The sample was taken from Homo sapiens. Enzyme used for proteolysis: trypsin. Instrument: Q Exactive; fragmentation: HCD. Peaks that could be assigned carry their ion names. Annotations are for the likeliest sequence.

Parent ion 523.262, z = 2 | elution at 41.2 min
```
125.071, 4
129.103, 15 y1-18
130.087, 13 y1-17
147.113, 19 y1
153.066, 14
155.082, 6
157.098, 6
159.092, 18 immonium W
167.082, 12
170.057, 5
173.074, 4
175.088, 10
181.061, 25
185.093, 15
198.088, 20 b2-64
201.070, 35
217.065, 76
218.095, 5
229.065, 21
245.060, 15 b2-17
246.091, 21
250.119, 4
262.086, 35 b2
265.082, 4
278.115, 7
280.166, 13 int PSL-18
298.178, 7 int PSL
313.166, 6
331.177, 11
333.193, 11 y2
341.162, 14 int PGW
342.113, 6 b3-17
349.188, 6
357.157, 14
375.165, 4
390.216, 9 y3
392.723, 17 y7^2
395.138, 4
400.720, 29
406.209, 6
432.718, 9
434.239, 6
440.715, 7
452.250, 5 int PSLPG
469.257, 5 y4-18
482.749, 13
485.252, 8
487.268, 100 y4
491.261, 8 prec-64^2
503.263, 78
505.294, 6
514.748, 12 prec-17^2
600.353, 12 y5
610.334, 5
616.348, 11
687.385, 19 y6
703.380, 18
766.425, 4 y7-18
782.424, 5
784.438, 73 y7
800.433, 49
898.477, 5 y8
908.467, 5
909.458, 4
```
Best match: M(ox)NPSLPGWK (prob. 50%); or MNPSLP(ox)GWK (prob. 25%); or MNPSLPGW(ox)K (prob. 20%)
The site of the modification is ambiguous.
Protein: Phosphoenolpyruvate carboxykinase, cytosolic [GTP] (PCK1, P35558) | Location: 296-304 | Species: Homo sapiens